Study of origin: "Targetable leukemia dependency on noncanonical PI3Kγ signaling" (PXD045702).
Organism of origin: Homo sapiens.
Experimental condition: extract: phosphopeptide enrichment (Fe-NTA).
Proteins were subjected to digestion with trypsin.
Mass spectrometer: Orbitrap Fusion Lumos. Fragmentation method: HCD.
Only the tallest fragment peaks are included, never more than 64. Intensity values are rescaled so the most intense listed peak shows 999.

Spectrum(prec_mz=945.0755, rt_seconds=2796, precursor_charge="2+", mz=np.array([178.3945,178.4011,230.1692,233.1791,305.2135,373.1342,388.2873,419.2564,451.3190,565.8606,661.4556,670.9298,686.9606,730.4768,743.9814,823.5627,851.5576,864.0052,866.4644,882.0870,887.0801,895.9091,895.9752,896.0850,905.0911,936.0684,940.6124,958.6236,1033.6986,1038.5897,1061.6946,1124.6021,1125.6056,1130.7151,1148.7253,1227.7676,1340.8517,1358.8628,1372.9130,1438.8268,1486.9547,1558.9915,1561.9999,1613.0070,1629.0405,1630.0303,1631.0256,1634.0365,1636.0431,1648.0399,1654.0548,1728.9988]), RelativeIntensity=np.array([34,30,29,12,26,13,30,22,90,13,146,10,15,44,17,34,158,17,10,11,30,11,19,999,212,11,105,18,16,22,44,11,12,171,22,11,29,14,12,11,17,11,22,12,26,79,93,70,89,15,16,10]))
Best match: (+304.21)-NK(+304.21)PLS(+79.97)PIK(+304.21), 99%
Theoretical neutral mass: 1888.1369 Da
Bonds covered: 5 of 7
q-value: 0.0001
Protein: Replication factor C subunit 1 (RFC1, P35251)
Position in protein: 152-159
Organism: Homo sapiens
Measured neutral mass: 1888.136 Da
Order not fixed by the main ion series: P3-L4, P6-I7
Peak assignments: p-H3PO4++ 896.0850, b5-H3PO4 1130.7151, b2 851.5576, y3 661.4556, y6-H3PO4 940.6124, y1 451.3190, b4 1061.6946, y4-H3PO4 730.4768, a2 823.5627, b7-H3PO4 1340.8517, tag ion 305.2135, y6 1038.5897, b1 419.2564, a4 1033.6986, y7-H3PO4++ 686.9606, b5-H3PO4++ 565.8606, y7-H3PO4 1372.9130, p-H2O++ 936.0684, b7 1438.8268, b6-H3PO4 1227.7676, b7-H3PO4++ 670.9298